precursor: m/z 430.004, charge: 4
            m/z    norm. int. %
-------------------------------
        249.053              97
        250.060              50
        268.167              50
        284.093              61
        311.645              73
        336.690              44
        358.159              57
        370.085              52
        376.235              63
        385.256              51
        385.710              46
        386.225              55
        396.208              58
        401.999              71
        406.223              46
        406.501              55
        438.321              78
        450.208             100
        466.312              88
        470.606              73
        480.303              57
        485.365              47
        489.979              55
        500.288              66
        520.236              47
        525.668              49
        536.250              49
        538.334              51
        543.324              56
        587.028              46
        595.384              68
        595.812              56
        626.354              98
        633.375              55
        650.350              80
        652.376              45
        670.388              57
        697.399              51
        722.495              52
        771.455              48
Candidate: RVPLKKMKSIRETM
How sure: low
Neutral mass: 1715.987 Da
What each peak is: y10^2 626.354, b4 466.312, a4 438.321, b6 722.495, y4 536.250

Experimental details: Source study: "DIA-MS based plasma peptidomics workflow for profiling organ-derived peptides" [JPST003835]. The sample originates from Mus musculus. The study builds a DIA-MS peptidomics workflow for mouse plasma, using organ-derived peptides to make empirical spectral libraries. Peptide extracts from plasma and eleven organs were acquired by DDA and DIA, used to build libraries, and then applied to plasma DIA data. Experimental condition: material: plasma; extract: endogenous peptide extract. Protease digestion: not performed. Note that the instrument was timsTOF HT.